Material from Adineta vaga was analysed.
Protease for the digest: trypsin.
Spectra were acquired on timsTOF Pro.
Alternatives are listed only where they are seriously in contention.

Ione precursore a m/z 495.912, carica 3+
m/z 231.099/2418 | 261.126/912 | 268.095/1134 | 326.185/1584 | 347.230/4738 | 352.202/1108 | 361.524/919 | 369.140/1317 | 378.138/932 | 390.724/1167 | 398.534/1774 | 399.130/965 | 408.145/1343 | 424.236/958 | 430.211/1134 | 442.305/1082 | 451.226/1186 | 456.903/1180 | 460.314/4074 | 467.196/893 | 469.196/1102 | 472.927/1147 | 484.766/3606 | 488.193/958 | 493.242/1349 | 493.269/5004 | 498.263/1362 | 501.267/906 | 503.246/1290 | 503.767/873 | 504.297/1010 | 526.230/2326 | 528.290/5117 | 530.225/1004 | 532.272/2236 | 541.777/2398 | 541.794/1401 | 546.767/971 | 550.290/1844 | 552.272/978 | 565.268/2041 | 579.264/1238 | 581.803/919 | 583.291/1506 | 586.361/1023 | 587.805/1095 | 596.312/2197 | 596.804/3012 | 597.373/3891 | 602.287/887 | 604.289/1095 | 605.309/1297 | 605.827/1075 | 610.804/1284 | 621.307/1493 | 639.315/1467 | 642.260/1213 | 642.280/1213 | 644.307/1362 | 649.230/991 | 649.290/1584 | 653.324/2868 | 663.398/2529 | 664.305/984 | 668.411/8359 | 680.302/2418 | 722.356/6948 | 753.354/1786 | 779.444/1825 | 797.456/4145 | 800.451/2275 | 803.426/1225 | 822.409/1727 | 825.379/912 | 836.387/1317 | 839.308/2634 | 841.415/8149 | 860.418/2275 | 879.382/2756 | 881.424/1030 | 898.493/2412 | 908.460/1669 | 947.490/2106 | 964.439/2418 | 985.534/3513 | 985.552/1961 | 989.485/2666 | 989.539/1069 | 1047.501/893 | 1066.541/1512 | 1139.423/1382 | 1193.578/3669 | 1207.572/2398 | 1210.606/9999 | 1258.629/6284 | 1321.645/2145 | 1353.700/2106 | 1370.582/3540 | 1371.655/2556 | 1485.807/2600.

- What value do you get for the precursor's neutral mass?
  1484.714 Da, which is the difference m/z − 1.00728 multiplied by 3.

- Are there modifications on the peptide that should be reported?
  Negative.

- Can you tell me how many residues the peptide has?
  Residue count: 13.

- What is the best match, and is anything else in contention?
  EEQNSTEAHLTVK
Match probability: 99%

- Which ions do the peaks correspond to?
  a2 231.099 | y3 347.230 | b3-H2O 369.140 | y4-H2O 442.305 | y4 460.314 | y9++ 493.269 | y10-NH3++ 541.777 | y10++ 550.290 | y5 597.373 | y6 668.411 | y7-H2O 779.444 | y7 797.456 | y8 898.493 | y9 985.534 | y11-NH3 1210.606